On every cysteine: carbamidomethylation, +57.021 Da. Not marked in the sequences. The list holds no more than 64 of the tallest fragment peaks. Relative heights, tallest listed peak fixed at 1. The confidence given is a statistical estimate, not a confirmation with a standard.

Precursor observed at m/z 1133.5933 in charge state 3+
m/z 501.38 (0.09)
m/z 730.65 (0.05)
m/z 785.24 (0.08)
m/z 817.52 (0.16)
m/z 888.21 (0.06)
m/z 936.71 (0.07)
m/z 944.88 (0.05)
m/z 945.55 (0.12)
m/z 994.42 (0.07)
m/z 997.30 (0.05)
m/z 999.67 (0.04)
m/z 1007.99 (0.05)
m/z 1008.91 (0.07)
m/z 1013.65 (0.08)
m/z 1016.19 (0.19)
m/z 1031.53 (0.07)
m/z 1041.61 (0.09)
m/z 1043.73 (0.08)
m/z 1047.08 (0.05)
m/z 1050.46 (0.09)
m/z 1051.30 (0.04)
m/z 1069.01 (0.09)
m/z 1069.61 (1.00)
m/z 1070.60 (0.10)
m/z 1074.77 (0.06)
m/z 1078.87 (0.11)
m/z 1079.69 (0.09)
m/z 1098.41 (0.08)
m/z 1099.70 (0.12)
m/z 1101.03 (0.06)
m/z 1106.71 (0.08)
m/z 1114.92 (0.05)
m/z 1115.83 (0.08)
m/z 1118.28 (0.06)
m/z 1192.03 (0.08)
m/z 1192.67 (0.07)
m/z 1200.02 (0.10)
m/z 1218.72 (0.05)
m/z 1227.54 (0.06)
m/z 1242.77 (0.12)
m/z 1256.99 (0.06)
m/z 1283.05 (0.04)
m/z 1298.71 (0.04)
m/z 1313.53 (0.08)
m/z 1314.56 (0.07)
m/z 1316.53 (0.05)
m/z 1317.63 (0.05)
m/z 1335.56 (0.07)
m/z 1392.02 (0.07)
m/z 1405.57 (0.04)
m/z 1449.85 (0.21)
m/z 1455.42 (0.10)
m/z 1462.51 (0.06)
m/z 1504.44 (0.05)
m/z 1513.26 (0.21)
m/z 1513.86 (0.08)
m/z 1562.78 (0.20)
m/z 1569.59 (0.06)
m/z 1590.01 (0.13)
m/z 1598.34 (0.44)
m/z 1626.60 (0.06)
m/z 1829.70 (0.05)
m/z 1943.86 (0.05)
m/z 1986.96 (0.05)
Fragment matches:
501.38 y5
817.52 y8 +SND
945.55 y9 +Q
1007.99 y19^2
1043.73 y20^2 +A
1192.03 b23^2
1335.56 b26^2 +AQS
1449.85 b28^2 +ND
1562.78 b30^2 +PE
1598.34 b31^2 +A
1041.61 b10-17
1218.72 b24-18^2
1078.87 y21^2 or b21^2
1242.77 y12 or b12
Call: KSPLVAFDAEAIAAANPDVIYLIAQSNDPEAGK
Est. probability: 0.99
Modifications: none | Explained intensity: 29% | Backbone bonds with an ion: 9 of 32 | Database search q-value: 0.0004 | Protein: ABC transporter substrate-binding protein (FXB42_10660, A0A5D0WLT4) | Protein positions: 271-303 | Precursor neutral mass: 3397.758 Da

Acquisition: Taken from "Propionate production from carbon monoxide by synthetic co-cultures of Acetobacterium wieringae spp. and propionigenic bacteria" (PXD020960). Organisms in this study: Acetobacterium wieringae and Anaerotignum neopropionicum DSM 3847. Sample details: strain: Acetobacterium wieringae strain JM + Anaerotignum neopropionicum DSM 3847; material: cell pellet; treatment: carbon monoxide with 20 mM acetate; medium: basal medium with 1 mM formate, 0.1 g/L yeast extract, 20 mM acetate, CO/N2/CO2 (50:30:20) headspace; time: day 4; extract: SDS lysate, in-gel trypsin digest; fraction: gel slice 2. Proteolysis was carried out with trypsin. The instrument was LTQ Orbitrap, and the fragmentation method was CID. Expect fragment mass errors of up to 0.5 m/z.